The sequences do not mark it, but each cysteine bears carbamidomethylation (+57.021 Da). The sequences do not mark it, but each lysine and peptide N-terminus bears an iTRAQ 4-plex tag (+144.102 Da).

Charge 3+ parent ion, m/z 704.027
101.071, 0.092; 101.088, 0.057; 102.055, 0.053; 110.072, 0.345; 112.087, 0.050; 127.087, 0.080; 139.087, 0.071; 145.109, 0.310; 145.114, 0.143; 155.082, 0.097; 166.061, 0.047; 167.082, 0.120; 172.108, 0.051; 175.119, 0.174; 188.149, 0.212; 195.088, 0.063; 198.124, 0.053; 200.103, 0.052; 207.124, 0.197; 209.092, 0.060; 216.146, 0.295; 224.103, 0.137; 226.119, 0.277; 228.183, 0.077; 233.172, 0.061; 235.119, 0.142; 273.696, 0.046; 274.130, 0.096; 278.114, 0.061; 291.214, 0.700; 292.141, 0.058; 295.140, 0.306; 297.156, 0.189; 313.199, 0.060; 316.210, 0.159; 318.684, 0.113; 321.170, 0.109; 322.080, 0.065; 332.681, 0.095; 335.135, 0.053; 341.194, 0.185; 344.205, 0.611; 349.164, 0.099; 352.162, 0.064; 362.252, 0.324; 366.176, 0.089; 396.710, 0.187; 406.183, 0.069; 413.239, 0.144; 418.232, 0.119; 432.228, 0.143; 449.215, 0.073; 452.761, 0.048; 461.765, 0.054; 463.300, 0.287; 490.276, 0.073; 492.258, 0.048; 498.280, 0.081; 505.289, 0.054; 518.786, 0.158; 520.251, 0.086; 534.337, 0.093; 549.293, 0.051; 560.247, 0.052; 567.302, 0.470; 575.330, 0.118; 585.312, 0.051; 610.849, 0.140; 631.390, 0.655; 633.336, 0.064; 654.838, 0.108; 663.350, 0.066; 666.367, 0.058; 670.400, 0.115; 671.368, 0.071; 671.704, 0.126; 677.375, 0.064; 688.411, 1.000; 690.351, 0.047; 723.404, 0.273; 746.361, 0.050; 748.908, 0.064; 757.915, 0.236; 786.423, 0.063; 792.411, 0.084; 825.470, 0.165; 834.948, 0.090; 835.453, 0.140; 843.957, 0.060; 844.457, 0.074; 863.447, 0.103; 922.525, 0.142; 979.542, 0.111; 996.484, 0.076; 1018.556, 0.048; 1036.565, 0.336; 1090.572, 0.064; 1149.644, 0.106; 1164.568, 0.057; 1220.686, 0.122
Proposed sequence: AQPGS[+79.9663]PQALGGPHGPATAK (confidence 99%)
PTMs: phosphorylation on S5; Molecular formula: C83[13C]6H145N26[15N]2O29P; Theoretical neutral mass: 2109.0612 Da; Intensity explained: 72%
Assigned peaks: 101.071: immonium Q, 110.072: immonium H, 127.087: int(PG-CO), 145.109: intact tag, 155.082: int(PG), 172.108: int(QA-CO), 188.149: a1, 195.088: int(HG), 198.124: int(QP-CO), 200.103: int(QA), 207.124: int(PH-CO), 216.146: b1, 226.119: int(QP), 235.119: int(PH), 291.214: y1, 292.141: int(GPH), 297.156: int(PQA), 316.210: a2, 322.080: int(PGS[+79.9663]), 344.205: b2, 349.164: int(GGPH), 362.252: y2, 413.239: y7^2, 452.761: y8-H2O^2, 461.765: y8^2, 463.300: y3, 490.276: y9^2, 498.280: b4, 518.786: y10^2, 534.337: y4, 567.302: b5-H3PO4, 575.330: y11^2, 610.849: y12^2, 631.390: y5, 666.367: y13-NH3^2, 670.400: y6-H2O, 671.368: prec-H3PO4^3, 671.704: prec-H3PO4^3 isotope, 688.411: y6, 723.404: y14^2, 757.915: y15-H3PO4^2, 786.423: y16-H3PO4^2, 792.411: b7-H3PO4, 825.470: y7, 834.948: y17-H3PO4^2, 835.453: y17-H3PO4^2 isotope, 863.447: b8-H3PO4, 922.525: y8, 979.542: y9, 1018.556: y10-H2O, 1036.565: y10, 1090.572: b11-H3PO4, 1149.644: y11, 1220.686: y12

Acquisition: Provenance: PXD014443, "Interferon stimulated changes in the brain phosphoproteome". The sample was taken from Mus musculus. The sample: material: primary astrocytes; extract: singly phosphorylated peptides; fraction: 2. Proteins were cut into peptides with trypsin. The measurements were made on Q Exactive.